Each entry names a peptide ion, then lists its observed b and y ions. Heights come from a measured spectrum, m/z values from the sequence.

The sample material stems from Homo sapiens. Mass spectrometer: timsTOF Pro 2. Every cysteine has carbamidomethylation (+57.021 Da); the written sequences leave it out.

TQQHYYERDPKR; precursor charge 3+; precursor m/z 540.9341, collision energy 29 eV
400.267 (49.7%) y3
482.254 (66.8%) y7²⁺
563.786 (48.5%) y8²⁺
611.268 (52.1%) b9²⁺
632.315 (60.4%) y9²⁺
658.294 (28.4%) b5
671.395 (5.9%) y5
696.344 (100.0%) y10²⁺
760.374 (71.6%) y11²⁺

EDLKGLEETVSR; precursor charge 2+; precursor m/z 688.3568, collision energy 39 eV
245.077 (35.2%) b2
358.161 (38.7%) b3
361.219 (15.6%) y3
462.267 (35.2%) y4
543.277 (46.7%) b5
591.310 (36.7%) y5
656.361 (21.1%) b6
720.352 (100.0%) y6
785.404 (9.5%) b7
833.436 (23.1%) y7
890.458 (68.8%) y8
914.447 (30.7%) b8
1018.553 (31.7%) y9
1114.563 (16.6%) b10
1131.637 (28.1%) y10

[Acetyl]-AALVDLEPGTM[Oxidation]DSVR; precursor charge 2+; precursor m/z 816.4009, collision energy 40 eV
361.219 (81.2%) y3
512.271 (100.0%) b5
625.356 (80.0%) b6
781.351 (58.8%) y7
878.404 (28.2%) y8
1007.446 (81.2%) y9
1120.530 (40.0%) y10
1235.557 (61.2%) y11

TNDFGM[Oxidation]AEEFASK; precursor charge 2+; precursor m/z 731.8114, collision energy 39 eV
452.250 (54.7%) y4
478.193 (100.0%) b4
535.215 (96.9%) b5
710.336 (68.8%) y6
781.373 (84.4%) y7
882.330 (60.9%) b8
928.408 (56.2%) y8
985.430 (60.9%) y9
1011.372 (70.3%) b9
1132.498 (78.1%) y10
1247.525 (60.9%) y11